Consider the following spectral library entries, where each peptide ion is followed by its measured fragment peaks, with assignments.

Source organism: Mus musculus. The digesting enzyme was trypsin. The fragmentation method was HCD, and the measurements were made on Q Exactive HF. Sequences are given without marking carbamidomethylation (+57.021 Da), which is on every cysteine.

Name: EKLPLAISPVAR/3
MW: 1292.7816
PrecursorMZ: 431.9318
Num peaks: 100
120.081 100
127.086 4
129.066 5
129.102 52
130.086 18
130.096 4
131.118 3
136.075 29
143.118 7
147.112 28
157.097 12
157.133 15
158.092 11 y1-NH3
159.092 5
165.101 3
167.081 5
169.133 24
170.059 7
172.115 4
173.128 32
175.118 84 y1
177.101 12
183.148 31
186.124 3
187.143 6
197.128 15
199.180 14
200.139 4
201.122 13
207.113 4
208.108 3
211.143 30
217.134 32
219.148 4
221.641 38 y4(2+)
222.482 15
226.117 4
226.155 4
229.127 4 y2-NH3
233.163 21
239.113 4
240.133 12 b2-H2O
244.165 41
245.129 6
246.155 12 y2
247.108 6
258.144 5 b2
259.179 5
260.196 6
261.160 5
271.177 4
282.180 18 b5-H2O(2+)
286.211 3
288.202 19
295.141 4
304.982 5
311.169 4
328.198 4 y3-NH3
335.207 3
340.161 12
345.224 28 y3
353.217 6 b3-H2O
357.187 14
357.248 29
361.022 5
368.705 4
371.227 12 b3
385.080 3
395.263 7 LPLA internal
417.248 5
425.248 14 y4-NH3
442.274 94 y4
464.281 3
468.285 4 b4
470.267 4
470.334 7
484.320 3
501.302 4
529.307 74 y5
539.317 12
551.347 12
563.347 7 b5-H2O
564.334 4 b5-NH3
565.313 3
600.362 3
601.373 4
617.365 14
619.355 15
634.389 16 b6-H2O
638.393 13
642.392 13 y6
644.377 3
652.399 17 b6
661.381 5
713.426 4 y7
748.434 5
754.419 5
850.208 4
885.459 6
1157.221 3
Match confidence: 99%